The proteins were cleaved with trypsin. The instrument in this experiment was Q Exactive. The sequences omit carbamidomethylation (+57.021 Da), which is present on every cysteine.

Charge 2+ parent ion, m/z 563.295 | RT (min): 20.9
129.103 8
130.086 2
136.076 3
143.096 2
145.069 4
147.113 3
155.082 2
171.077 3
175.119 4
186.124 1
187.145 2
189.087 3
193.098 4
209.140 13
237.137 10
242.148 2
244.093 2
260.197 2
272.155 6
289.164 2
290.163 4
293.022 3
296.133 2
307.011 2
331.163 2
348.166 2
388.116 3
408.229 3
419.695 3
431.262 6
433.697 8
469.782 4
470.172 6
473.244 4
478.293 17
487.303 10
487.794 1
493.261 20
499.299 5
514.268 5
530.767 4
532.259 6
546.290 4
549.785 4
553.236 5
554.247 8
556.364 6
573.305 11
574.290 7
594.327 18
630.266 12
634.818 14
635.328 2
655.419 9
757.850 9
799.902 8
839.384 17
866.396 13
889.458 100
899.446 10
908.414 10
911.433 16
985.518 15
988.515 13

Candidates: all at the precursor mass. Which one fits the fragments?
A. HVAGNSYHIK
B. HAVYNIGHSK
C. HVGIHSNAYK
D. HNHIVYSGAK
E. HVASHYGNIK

The answer is E. How many b and y ions match? 7 for A, 2 for B, 4 for C, 2 for D and 11 for E.

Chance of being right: 98%
Peak labels: y1 at 147.113, y2 at 260.197, y4 at 431.262, y5 at 594.327, y8 at 889.458, y9 at 988.515, b2 at 237.137, b5 at 532.259, b6(2+) at 348.166, b8 at 866.396, b8(2+) at 433.697, y1-H2O at 129.103, y1-NH3 at 130.086, b3-H2O at 290.163, a2 at 209.140, int. ASH at 296.133, Y immonium at 136.076